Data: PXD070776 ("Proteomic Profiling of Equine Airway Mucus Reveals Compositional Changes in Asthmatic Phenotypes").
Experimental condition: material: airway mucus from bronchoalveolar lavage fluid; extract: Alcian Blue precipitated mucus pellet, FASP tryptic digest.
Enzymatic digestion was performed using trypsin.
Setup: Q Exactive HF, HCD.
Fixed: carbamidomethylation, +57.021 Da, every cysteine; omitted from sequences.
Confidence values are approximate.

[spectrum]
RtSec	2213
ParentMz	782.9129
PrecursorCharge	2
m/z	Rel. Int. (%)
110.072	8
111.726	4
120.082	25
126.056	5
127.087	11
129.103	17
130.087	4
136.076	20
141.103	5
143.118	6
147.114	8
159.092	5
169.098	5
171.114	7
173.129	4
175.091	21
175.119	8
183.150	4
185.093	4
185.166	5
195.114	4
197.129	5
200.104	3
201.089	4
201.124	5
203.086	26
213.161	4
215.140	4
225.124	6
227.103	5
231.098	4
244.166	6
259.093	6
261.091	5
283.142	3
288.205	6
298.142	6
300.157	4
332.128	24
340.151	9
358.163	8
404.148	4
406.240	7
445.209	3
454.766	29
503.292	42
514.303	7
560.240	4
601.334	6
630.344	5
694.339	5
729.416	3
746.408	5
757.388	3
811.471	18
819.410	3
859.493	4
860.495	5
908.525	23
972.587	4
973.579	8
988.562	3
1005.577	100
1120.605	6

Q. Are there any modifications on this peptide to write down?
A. No modifications to list.

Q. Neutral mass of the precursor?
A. 1563.811 Da; that is (m/z − 1.00728) times 2.

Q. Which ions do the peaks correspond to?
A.
y1: 175.119
y2: 288.205
y4: 514.303
y5: 601.334
y7: 811.471
y7^2: 406.240
y8: 908.525
y8^2: 454.766
y9: 1005.577
y9^2: 503.292
y10: 1120.605
b2: 203.086
b3: 332.128
b4: 445.209
b5: 560.240
a2: 175.091
LS-CO internal: 173.129
SP internal: 185.093
PP internal: 195.114
LS internal: 201.124
PE internal: 227.103
ME internal: 261.091
ELD-H2O internal: 340.151
ELD internal: 358.163

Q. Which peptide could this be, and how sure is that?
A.
- AMELDPPPLSPELR (very strong, 99%)

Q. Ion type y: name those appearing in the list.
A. y1, y2, y4, y5, y7, y8, y9 and y10.

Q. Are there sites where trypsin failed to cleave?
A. No.